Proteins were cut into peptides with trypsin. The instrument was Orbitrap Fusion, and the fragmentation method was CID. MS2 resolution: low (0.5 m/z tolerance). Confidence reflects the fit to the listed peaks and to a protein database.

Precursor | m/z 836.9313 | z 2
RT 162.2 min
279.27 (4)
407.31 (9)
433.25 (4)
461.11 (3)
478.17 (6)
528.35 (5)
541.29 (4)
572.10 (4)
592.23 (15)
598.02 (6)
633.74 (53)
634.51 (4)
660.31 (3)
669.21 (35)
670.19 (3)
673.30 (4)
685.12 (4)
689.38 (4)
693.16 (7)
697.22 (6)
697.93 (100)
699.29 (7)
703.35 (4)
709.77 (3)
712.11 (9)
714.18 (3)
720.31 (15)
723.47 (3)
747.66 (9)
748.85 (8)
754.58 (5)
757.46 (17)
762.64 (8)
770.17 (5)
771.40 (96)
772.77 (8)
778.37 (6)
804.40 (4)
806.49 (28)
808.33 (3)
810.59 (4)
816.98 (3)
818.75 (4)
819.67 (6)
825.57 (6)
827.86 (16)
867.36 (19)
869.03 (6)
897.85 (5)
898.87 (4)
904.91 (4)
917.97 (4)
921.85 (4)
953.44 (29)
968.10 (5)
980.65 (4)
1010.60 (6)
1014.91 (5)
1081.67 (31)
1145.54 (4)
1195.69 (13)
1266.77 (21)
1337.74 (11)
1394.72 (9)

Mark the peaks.
279.27  y2 +FL
407.31  y4 +AG
478.17  y5 +A
592.23  y6 +N
720.31  y8 +GA
867.36  y9 +F
980.65  y10 +L
806.49  b5
953.44  b6 +F
1010.60  b7 +G
1081.67  b8 +A
1195.69  b9 +N
1266.77  b10 +A
1337.74  b11 +A
1394.72  b12 +G
703.35  y8-NH3
778.37  a5
827.86  precursor-H2O++

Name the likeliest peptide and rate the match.
[+229.1629]-GQDYLFGANAAGFL, firm, 99%

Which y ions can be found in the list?
y2, y4, y5, y6, y8, y9 and y10.

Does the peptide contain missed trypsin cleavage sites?
Zero.

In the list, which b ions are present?
b5, b6, b7, b8, b9, b10, b11 and b12.